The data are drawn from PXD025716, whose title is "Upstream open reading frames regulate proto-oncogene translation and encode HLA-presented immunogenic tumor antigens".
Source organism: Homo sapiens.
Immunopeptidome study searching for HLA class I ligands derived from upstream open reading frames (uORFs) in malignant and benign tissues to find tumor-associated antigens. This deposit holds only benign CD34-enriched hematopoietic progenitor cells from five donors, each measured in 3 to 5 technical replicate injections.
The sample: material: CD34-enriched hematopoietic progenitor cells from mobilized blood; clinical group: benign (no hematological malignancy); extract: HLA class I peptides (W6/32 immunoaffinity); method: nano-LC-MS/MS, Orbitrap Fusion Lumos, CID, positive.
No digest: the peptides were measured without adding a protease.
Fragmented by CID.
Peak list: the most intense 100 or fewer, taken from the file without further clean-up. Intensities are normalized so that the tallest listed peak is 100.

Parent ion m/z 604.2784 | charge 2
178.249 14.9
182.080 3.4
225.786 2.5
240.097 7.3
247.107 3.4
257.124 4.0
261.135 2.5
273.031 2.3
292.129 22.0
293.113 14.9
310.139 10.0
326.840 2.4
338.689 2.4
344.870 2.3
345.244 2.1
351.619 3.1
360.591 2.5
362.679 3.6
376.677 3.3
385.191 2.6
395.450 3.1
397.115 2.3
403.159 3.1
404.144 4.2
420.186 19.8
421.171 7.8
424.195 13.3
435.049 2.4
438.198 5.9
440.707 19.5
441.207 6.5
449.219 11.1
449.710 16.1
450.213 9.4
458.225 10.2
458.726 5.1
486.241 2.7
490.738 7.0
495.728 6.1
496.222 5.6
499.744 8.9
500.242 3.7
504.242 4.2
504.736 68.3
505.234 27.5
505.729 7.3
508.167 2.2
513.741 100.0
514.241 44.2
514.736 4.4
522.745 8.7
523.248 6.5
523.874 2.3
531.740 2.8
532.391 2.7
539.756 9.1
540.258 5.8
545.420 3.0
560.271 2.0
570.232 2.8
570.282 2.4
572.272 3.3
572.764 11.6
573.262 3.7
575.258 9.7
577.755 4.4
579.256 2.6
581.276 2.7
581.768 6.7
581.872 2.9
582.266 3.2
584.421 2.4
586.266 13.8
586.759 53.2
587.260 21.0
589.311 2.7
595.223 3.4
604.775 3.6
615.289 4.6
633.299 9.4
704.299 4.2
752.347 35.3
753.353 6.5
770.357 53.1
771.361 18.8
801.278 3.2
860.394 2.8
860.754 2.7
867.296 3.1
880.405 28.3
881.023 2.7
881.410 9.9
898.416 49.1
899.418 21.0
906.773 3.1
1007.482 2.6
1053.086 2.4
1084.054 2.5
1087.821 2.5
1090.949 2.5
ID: EAFREHQQY [99%]
Molecular formula: C53H74N16O17; Backbone bonds with an ion: 8 of 8; Protein match: Epithelial-stromal interaction protein 1 (EPSTI1, Q96J88); Taxon: Homo sapiens
Fragment matches: 182.080 [y1], 310.139 [y2], 438.198 [y3], 575.258 [y4], 704.299 [y5], 860.394 [y6], 504.242 [y7²⁺], 539.756 [y8²⁺], 633.299 [b5], 770.357 [b6], 898.416 [b7], 449.710 [b7²⁺], 513.741 [b8²⁺], 292.129 [y2-H2O], 293.113 [y2-NH3], 420.186 [y3-H2O], 421.171 [y3-NH3], 495.728 [y7-NH3²⁺], 486.241 [b4-H2O], 615.289 [b5-H2O], 752.347 [b6-H2O], 376.677 [b6-H2O²⁺], 880.405 [b7-H2O], 440.707 [b7-H2O²⁺], 504.736 [b8-H2O²⁺], 257.124 [int(QQ)], 441.207 [b7-H2O²⁺ iso1], 450.213 [b7²⁺ iso1], 505.234 [b8-H2O²⁺ iso1], 514.241 [b8²⁺ iso1], 540.258 [y8²⁺ iso1], 753.353 [b6-H2O iso1], 771.361 [b6 iso1], 881.410 [b7-H2O iso1], 899.418 [b7 iso1]